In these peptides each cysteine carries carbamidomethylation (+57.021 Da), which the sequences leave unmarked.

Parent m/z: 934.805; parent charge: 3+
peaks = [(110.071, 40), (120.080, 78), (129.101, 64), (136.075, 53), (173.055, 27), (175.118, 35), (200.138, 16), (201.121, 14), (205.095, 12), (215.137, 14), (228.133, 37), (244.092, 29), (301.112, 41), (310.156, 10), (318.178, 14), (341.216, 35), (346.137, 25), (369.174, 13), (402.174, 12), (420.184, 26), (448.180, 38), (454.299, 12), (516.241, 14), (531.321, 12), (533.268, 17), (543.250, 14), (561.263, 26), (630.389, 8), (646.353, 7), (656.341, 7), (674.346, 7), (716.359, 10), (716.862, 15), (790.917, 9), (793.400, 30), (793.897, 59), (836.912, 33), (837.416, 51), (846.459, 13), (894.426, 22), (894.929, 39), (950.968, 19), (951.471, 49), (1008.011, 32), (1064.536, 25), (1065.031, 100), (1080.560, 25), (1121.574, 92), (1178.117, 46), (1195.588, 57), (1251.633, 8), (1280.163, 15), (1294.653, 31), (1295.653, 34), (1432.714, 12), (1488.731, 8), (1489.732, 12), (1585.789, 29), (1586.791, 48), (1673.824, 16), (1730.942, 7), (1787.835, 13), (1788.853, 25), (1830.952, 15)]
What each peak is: 110.071 is Imm-H, 120.080 is Imm-F, 173.055 is b2, 175.118 is y1, 201.121 is internal VT, 205.095 is internal GF, 244.092 is b3, 301.112 is b4, 318.178 is internal GFL, 420.184 is a5, 448.180 is b5, 531.321 is y5, 533.268 is a6, 543.250 is b6-H2O, 561.263 is b6, 630.389 is y6, 646.353 is a7, 656.341 is b7-H2O, 674.346 is b7, 716.359 is y13++, 716.862 is y13++ M+1, 793.400 is y15++, 836.912 is y16++, 837.416 is y16++ M+1, 846.459 is y8, 894.426 is y17++, 894.929 is y17++ M+1, 950.968 is y18++, 1065.031 is y20++, 1080.560 is y10, 1121.574 is y21++, 1195.588 is y11, 1251.633 is y23++, 1294.653 is y12, 1295.653 is y12 M+1, 1488.731 is y14, 1489.732 is y14 M+1, 1585.789 is y15, 1586.791 is y15 M+1, 1787.835 is y17, 1788.853 is y17 M+1
ID: DGAGFLIN(deam)LIDSPGHVDFSSEVTAALR - 0.80
Neutral mass: 2801.393 Da

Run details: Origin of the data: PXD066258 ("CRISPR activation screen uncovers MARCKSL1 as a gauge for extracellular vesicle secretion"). Sample from Homo sapiens. Protein digestion was performed with trypsin. Ions fragmented via HCD.